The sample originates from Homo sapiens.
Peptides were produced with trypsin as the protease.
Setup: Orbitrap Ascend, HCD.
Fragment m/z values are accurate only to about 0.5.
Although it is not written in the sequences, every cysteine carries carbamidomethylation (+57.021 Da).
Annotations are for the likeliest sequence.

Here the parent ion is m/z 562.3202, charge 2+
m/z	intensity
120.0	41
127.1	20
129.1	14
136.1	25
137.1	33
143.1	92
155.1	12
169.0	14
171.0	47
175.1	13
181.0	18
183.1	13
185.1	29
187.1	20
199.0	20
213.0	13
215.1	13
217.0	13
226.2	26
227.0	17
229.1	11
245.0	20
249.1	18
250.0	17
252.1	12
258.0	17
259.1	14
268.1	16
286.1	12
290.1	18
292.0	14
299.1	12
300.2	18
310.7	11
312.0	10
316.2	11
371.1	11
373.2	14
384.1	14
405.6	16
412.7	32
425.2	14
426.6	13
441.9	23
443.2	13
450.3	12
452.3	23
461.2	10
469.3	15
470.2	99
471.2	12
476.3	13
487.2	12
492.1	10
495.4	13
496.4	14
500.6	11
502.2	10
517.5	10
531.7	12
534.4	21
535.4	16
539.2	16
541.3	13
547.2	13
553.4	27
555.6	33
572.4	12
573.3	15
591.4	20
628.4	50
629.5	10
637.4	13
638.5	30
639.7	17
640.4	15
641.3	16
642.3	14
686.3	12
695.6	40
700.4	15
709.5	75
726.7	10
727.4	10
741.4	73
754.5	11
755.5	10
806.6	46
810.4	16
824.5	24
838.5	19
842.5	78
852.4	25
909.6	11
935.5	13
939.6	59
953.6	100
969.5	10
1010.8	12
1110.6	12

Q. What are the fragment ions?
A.
m/z 185.1: y1 or b2
m/z 300.2: y2
m/z 470.2: y8^2
m/z 496.4: b5
m/z 541.3: y4
m/z 553.4: precursor-18^2
m/z 628.4: y5
m/z 629.5: y5 isotope
m/z 741.4: y6
m/z 824.5: b8
m/z 842.5: y7
m/z 939.6: y8

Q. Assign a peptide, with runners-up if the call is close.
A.
1) LAPTLSQLDR(+10) 0.99

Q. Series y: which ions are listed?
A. y2, y4, y5, y6, y7 and y8.

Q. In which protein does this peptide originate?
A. Activating signal cointegrator 1 complex subunit 2 (ASCC2, Q9H1I8), residues 510 to 519.